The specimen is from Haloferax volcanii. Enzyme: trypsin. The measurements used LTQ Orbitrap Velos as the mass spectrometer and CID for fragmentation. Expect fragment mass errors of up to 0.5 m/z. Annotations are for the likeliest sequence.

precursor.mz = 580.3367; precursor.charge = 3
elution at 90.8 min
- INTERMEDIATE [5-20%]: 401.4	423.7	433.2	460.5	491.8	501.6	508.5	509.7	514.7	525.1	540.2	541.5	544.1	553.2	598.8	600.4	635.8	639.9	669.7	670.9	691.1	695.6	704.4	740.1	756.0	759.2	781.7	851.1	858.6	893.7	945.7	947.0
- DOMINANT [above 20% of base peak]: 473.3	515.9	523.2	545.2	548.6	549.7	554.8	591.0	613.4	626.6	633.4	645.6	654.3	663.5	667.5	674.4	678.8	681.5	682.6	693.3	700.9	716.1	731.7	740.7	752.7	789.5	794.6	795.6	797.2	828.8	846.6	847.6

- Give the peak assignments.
  460.5	y4
674.4	y6
789.5	y7
846.6	y8
423.7	y8²⁺
473.3	y9²⁺
678.8	y13²⁺
756.0	y15²⁺
681.5	b7
794.6	b8
893.7	b9
591.0	b12²⁺
691.1	b14²⁺
740.7	b15²⁺
797.2	b16²⁺
795.6	b8+i
847.6	y8+i

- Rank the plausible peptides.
  LDGPKAVLVGDDVTVLK
Chance of being right: 99%
Close rivals: n/a

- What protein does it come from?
  Cobalt-precorrin 5A hydrolase (cbiG, A0A8T5CAB2), residues 185 to 201.

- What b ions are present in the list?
  b7, b8, b9, b12, b14, b15 and b16.